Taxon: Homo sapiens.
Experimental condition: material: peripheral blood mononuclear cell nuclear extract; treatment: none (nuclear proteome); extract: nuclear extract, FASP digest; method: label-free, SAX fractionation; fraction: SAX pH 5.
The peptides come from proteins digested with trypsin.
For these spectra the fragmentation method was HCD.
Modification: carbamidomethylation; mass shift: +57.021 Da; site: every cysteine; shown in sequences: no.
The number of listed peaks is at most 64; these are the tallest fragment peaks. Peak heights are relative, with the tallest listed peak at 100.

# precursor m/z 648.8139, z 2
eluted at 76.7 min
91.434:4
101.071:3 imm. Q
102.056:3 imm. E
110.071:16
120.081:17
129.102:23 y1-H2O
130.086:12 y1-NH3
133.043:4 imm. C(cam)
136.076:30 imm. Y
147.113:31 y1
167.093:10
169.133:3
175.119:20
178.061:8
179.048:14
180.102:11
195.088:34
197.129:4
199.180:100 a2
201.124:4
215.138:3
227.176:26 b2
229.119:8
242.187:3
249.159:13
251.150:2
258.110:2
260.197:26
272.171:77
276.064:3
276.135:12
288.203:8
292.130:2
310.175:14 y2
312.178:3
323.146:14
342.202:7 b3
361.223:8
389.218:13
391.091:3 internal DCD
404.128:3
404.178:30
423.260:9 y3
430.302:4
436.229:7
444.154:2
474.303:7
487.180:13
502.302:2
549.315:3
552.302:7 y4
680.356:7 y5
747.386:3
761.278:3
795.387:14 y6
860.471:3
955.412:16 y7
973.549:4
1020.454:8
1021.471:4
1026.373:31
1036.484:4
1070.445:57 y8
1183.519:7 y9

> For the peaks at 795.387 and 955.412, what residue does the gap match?
The interval measures 160.025 and matches cysteine (C) with carbamidomethylation, residue mass 160.031.

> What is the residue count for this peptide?
Its length is 10 residues.

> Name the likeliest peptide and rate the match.
LLDCDQELYK
Conf.: 99%